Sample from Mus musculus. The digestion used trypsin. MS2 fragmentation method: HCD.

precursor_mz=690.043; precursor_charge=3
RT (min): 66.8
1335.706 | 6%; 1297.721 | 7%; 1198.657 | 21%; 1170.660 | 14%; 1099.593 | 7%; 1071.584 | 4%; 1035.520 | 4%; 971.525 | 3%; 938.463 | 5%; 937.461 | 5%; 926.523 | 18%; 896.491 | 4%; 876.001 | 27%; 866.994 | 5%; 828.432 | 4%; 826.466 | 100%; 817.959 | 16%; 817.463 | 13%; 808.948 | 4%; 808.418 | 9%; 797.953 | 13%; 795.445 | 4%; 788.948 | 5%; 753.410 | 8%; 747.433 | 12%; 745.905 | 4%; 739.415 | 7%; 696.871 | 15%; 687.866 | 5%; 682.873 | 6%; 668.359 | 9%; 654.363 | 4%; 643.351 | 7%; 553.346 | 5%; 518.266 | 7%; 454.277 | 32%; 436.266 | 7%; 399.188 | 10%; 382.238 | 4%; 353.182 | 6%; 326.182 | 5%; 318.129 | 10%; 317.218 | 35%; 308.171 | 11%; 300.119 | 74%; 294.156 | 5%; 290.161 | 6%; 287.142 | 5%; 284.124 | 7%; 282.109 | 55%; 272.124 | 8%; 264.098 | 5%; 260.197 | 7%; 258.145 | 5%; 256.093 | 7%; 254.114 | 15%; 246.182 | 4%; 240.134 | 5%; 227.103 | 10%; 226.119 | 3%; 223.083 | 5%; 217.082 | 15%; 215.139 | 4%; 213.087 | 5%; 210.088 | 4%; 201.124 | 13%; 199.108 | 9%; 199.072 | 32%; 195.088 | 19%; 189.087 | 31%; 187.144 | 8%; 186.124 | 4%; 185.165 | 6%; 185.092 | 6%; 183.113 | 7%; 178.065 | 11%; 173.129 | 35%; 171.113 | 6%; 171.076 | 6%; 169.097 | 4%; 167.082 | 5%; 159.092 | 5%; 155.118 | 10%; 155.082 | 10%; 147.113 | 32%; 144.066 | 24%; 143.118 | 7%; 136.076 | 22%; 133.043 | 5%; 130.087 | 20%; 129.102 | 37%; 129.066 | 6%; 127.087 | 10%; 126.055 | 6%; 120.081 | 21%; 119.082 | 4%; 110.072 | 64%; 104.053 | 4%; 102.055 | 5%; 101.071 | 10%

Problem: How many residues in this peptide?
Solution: Residues: 19.

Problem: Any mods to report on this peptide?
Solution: No, there is none to report.

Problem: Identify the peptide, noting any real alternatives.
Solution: DTTVGTLSQRITNQVHGLK (high)

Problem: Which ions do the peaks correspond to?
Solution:
mz,ion
826.466,y15++
300.119,b3-H2O
110.072,imm(H)
129.102,y1-H2O
317.218,y3
173.129,internal TV-CO
147.113,y1
454.277,y4
199.072,b2-H2O
189.087,a2
876.001,y16++
130.087,y1-NH3
195.088,internal HG
926.523,y17++
817.959,y15-NH3++
217.082,b2
201.124,internal TV
797.953,y14++
817.463,y15-H2O++
747.433,y13++
308.171,internal HGL
318.129,b3
399.188,b4-H2O
101.071,imm(Q)
187.144,internal TL-CO
143.118,internal GL-CO
183.113,internal TV-H2O
260.197,y2
436.266,y4-H2O
171.113,internal GL
866.994,y16-H2O++
258.145,internal TVG
788.948,y14-H2O++
240.134,internal TVG-H2O
294.156,internal VHG
553.346,y5
896.491,y8
795.445,y7
215.139,internal TL

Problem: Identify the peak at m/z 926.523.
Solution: The peak at m/z 926.523 is y17++: the last 17 residues (TVGTLSQRITNQVHGLK), charge 2+.

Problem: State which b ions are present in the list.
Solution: b2 and b3.

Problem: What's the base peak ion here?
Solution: That's y15++ at m/z 826.466, in other words the last 15 residues (GTLSQRITNQVHGLK), charge 2+.

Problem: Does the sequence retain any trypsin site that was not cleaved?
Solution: 1; cleavage was missed after R10.